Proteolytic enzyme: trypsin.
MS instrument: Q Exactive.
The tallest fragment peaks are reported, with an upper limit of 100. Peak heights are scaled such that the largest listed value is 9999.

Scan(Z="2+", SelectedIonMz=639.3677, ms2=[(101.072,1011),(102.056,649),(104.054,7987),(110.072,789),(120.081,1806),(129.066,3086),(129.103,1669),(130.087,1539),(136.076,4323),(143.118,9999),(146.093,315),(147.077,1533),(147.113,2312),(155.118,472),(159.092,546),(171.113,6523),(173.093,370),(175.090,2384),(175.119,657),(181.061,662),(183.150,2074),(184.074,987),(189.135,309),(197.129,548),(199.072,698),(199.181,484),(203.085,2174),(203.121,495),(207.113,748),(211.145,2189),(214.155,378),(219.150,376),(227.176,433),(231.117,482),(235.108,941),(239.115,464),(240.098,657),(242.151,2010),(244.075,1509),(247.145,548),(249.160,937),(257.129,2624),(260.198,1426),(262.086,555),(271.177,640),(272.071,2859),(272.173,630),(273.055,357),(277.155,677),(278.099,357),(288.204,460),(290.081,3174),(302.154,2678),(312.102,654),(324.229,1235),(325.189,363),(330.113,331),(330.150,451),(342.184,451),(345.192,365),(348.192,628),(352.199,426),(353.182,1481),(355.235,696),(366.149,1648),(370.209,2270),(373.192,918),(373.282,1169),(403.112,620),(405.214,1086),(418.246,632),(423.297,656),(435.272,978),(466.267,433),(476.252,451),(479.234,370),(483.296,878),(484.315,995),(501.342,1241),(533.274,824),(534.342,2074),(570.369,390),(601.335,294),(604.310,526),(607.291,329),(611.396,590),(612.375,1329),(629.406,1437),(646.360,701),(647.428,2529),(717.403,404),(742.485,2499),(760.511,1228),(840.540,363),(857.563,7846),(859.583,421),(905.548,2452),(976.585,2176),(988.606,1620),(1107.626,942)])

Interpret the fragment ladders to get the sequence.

The precursor ion (m/z 639.3677, charge 2+) has a neutral mass of 1276.721 Da.

y-ion series, C-terminus onward, starting at 19.018 (water plus a proton):
y1 147.113: +128.095 = K
y2 260.198: +113.085 = L/I
y3 373.282: +113.084 = L/I
y4 501.342: +128.060 = Q
y5 629.406: +128.064 = Q
y6 742.485: +113.079 = L/I
y7 905.548: +163.063 = Y
y8 976.585: +71.037 = A
y9 1107.626: +131.041 = M
MH+ exceeds the last y ion by 170.10, corresponding to a gap consistent with A + V, or G + L/I

b series read N-terminus first; origin at a proton (1.007):
b2 171.113: +170.106 = a gap consistent with A + V, or G + L/I
b3 302.154: +131.041 = M
b4 373.192: +71.038 = A

Partial sequence: [gap 170.106]MAYLQQLLK. L stands for leucine or isoleucine, which have the same mass.

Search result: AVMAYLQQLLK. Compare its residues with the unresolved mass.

AV weighs 170.106, for the gap of 170.106.
The peptide's calculated mass is 1276.721 Da.

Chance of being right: 0.99
Fragment matches:
* 101.07 = immonium Q
* 104.05 = immonium M
* 129.10 = y1-H2O+
* 130.09 = y1-NH3+
* 136.08 = immonium Y
* 143.12 = a2+
* 147.11 = y1+
* 171.11 = b2+
* 260.20 = y2+
* 302.15 = b3+
* 348.19 = int(AYL)
* 355.24 = int(QLL)
* 366.15 = int(MAY)
* 370.21 = int(LQQ)
* 373.19 = b4+
* 373.28 = y3+
* 405.21 = int(YLQ)
* 476.25 = int(AYLQ)
* 479.23 = int(MAYL)
* 483.30 = int(LQQL)
* 484.32 = y4-NH3+
* 501.34 = y4+
* 533.27 = int(YLQQ)
* 612.38 = y5-NH3+
* 629.41 = y5+
* 742.49 = y6+
* 905.55 = y7+
* 976.59 = y8+
* 1107.63 = y9+